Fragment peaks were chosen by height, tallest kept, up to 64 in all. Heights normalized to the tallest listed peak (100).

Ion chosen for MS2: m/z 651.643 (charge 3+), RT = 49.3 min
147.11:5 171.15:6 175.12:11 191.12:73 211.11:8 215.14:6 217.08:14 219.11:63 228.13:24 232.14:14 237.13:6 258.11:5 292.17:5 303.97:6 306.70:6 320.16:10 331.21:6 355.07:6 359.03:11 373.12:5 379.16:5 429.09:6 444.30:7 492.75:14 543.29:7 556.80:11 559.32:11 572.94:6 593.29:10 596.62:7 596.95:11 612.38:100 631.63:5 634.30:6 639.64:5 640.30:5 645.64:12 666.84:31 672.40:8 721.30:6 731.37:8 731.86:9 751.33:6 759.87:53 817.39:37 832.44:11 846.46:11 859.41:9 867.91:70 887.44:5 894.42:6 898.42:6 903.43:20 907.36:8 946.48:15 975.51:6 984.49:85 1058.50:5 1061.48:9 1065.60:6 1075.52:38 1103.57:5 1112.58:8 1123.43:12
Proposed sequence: FATDGEGYKPC[Carbamidomethyl]DPQVIR, 99%
Share of listed intensity explained: 64%
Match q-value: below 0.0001
Protein: Spectrin beta chain (SPTBN1, A0A3Q1MXU7)
Position in protein: 594-610
Protein's organism: Bos taurus
Neutral mass: 1951.907 Da
Ions assigned: y5 at 612.38; y8 at 984.49; a2 at 191.12; y15 2+ at 867.91; b2 at 219.11; y13 2+ at 759.87; y14 2+ at 817.39; y11 2+ at 666.84; y16 2+ at 903.43; y8 2+ at 492.75; int(TD) at 217.08; precursor-H2O 3+ at 645.64; y9 2+ at 556.80; y1 at 175.12; b3 at 320.16; y9 at 1112.58; y12 2+ at 731.37; y5 2+ at 306.70; y16-H2O 2+ at 894.42; y7 at 887.44; a3 at 292.17; int(PC[Carbamidomethyl]D) at 373.12
Probably co-isolated: VQENC[Carbamidomethyl]IDLVGR/2 at m/z 651.83, with b2 at 228.13; y2 at 232.14; y3 at 331.21; y4 at 444.30; y5 at 559.32; y6 at 672.40; y7 at 832.44; y8 at 946.48; y9 at 1075.52

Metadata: Source species: Bos taurus. Conditions of this sample: material: hypothalamic arcuate nucleus. Proteins were subjected to digestion with trypsin. Tandem mass spectra were obtained on Q Exactive HF by means of HCD fragmentation.